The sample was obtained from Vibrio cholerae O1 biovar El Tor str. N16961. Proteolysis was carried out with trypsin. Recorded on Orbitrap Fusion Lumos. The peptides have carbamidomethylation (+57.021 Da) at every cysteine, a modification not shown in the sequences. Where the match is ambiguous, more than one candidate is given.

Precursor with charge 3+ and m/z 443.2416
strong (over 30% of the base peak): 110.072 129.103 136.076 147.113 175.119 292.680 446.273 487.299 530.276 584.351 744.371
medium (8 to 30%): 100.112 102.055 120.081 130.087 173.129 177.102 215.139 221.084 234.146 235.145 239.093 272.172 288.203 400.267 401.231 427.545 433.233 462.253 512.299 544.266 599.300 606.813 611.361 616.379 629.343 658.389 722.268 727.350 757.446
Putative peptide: RMLEVDPSKPR (99%)
Molecular formula: C56H98N18O17S | Error: -3.6 ppm | Share of listed intensity explained: 52% | Backbone bonds with an ion: 8 of 10 | Species: Vibrio cholerae | Precursor neutral mass: 1326.703 Da | Order taken from the database: R1-L3
Fragment ions: 175.119: y1; 272.172: y2; 400.267: y3; 487.299: y4; 584.351: y5; 292.680: y5(2+); 401.231: b3; 530.276: b4; 629.343: b5; 744.371: b6; 235.145: y4-H2O(2+); 727.350: b6-NH3; 102.055: imm E